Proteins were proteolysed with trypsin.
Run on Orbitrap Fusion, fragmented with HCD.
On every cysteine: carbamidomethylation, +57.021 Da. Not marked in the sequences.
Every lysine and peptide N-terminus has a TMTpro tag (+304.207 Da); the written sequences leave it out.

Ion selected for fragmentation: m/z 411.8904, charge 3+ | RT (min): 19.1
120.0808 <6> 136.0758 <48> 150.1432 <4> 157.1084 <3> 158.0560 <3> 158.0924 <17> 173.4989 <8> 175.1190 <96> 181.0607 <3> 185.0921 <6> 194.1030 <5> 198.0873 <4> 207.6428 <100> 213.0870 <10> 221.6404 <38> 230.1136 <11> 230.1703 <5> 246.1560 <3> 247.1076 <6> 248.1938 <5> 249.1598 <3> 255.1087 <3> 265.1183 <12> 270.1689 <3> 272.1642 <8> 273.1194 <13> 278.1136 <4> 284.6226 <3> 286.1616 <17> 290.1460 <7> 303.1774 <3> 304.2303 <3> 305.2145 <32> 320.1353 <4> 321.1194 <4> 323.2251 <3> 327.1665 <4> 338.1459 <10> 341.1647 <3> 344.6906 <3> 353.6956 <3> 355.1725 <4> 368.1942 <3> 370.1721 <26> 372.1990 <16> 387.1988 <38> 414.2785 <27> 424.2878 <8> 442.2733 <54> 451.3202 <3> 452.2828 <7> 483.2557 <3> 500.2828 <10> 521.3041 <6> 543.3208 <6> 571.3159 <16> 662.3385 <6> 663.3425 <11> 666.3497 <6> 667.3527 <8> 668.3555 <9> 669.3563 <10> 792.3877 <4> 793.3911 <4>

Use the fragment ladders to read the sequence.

The precursor has m/z 411.8904 and charge 3+, which gives a neutral mass of 1232.649 Da.

y ladder from the C-terminus, baseline water + proton = 19.018:
y1 175.1190: +156.1012 = R
y2 290.1460: +115.0270 = D
y3 387.1988: +97.0528 = P
y4 500.2828: +113.0840 = L/I
y5 663.3425: +163.0597 = Y
y6 792.3877: +129.0452 = E
From the final y ion to the whole peptide (MH+): 441.27 = H with the terminal +304.21

b ions read from the N-terminal end; the starting point is a proton (1.007):
b1 442.2733: +441.2660 = H with the terminal +304.21
b2 571.3159: +129.0426 = E

Matched to HEYLPDR, 1232.647 Da calc. Note that the steps do not separate L from I.

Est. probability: 0.99
Interpreted peaks: y(1) at 175.1190, y(2) at 290.1460, y(3) at 387.1988, y(3) 2+ at 194.1030, y(4) at 500.2828, y(5) at 663.3425, y(6) at 792.3877, b(1) at 442.2733, b(1) 2+ at 221.6404, b(2) at 571.3159, b(2) 2+ at 286.1616, y(1)-H2O at 157.1084, y(1)-NH3 at 158.0924, y(2)-NH3 at 273.1194, y(3)-NH3 at 370.1721, y(4)-NH3 at 483.2557, a(1) at 414.2785, a(2) at 543.3208, int PD-CO at 185.0921, int PD at 213.0870, immonium Y at 136.0758, cleaved tag at 305.2145